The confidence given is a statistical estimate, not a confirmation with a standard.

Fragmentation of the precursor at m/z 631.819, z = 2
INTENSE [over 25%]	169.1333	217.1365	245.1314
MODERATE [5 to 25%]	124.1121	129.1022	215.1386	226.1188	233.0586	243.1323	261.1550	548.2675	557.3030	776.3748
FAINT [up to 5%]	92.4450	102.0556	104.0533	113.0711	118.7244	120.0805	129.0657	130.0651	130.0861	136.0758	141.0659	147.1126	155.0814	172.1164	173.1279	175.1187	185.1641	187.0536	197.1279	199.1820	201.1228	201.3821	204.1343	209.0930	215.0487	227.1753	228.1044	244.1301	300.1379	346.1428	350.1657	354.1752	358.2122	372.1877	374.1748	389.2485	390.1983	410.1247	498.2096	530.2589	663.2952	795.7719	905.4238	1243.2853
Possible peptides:
* LMIELDGTENK - secure, 99%
PTMs: none
Calculated monoisotopic mass: 1261.6224 Da
Backbone bonds with an ion: 8 of 10
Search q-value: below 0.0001
Source protein: Enolase (eno, A0A0B6AWN1)
Stretches of unproven order: L1-M2, G7-T8
What each peak is:
102.0556,E immonium
104.0533,M immonium
129.1022,y1-18
130.0861,y1-17
147.1126,y1
217.1365,a2
244.1301,y2-17
245.1314,b2
261.1550,y2
358.2122,b3
372.1877,y3-18
374.1748,internal MIE
390.1983,y3
530.2589,y5-18
548.2675,y5
663.2952,y6
776.3748,y7
905.4238,y8

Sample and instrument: Organism(s): Priestia megaterium NBRC 15308 = ATCC 14581. Recorded for this sample: strain: NBRC 15308 (ATCC 14581). Proteins were proteolysed with trypsin. Measurements were performed with Q Exactive as the instrument.